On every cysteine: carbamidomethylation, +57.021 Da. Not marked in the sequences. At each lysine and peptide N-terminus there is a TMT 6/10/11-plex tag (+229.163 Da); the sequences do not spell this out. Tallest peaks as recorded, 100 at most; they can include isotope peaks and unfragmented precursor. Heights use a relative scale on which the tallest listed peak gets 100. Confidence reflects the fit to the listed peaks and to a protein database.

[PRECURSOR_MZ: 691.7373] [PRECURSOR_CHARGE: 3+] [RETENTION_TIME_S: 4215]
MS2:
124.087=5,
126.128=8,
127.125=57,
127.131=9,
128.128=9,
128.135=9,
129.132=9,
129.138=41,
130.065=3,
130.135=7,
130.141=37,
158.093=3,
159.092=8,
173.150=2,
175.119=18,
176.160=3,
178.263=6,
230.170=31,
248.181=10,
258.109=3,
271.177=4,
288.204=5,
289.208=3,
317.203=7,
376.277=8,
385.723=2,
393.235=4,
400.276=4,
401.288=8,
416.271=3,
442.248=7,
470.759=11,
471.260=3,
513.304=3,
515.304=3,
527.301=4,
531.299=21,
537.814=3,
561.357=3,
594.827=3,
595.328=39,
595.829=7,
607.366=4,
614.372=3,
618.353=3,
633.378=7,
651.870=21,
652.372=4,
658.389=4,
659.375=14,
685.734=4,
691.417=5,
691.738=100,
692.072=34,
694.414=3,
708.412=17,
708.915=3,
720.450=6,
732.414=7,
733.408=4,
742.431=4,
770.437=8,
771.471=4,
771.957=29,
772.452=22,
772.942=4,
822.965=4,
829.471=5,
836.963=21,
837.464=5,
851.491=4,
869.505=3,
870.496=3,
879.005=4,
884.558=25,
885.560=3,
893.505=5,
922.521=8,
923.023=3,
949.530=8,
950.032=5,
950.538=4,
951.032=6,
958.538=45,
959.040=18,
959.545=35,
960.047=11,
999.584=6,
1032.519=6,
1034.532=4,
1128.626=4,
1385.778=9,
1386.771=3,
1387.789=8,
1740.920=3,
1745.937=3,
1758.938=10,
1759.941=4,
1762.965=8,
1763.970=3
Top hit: SVDGKEDLIQELLR
ID confidence: 0.99
PTMs: only the fixed ones
Elemental formula: C85[13C]8H159N21[15N]2O29
Calculated mass: 2072.1883 Da
Precursor error: +0.8 ppm
Explained intensity: 62%
Precursor neutral mass: 2072.190 Da
Residues whose order the peaks leave open: G4-K5, Q10-E11
Assignments: [(175.119, "y1"), (288.204, "y2"), (401.288, "y3"), (658.389, "y5"), (771.471, "y6"), (884.558, "y7"), (999.584, "y8"), (1128.626, "y9"), (771.957, "y11^2"), (829.471, "y12^2"), (879.005, "y13^2"), (317.203, "b1"), (416.271, "b2"), (531.299, "b3"), (537.814, "b6^2"), (595.328, "b7^2"), (651.870, "b8^2"), (708.412, "b9^2"), (836.963, "b11^2"), (893.505, "b12^2"), (158.093, "y1-NH3"), (271.177, "y2-NH3"), (513.304, "y4-NH3"), (870.496, "y13-NH3^2"), (685.734, "prec-H2O^3"), (691.738, "prec^3"), (258.109, "internal QE"), (230.170, "whole tag"), (126.128, "reporter"), (127.125, "reporter"), (127.131, "reporter"), (128.128, "reporter"), (128.135, "reporter"), (129.132, "reporter"), (129.138, "reporter"), (130.135, "reporter"), (130.141, "reporter"), (595.829, "b7^2 M+1"), (652.372, "b8^2 M+1"), (692.072, "prec^3 M+1"), (708.915, "b9^2 M+1"), (837.464, "b11^2 M+1"), (885.560, "y7 M+1")]

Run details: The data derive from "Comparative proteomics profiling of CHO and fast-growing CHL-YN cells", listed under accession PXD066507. Source species: Cricetulus griseus. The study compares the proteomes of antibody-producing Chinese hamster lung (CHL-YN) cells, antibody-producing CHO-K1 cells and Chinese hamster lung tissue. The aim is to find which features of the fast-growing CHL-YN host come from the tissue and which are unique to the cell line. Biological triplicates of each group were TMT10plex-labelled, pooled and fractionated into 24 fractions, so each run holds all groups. Sample details: tmt channels: CHO-K1-IgG cells, CHL-YN-IgG cells, lung tissue (triplicates); fraction: 12. The protease used was trypsin. Instrument and fragmentation method: Orbitrap Fusion Lumos, HCD.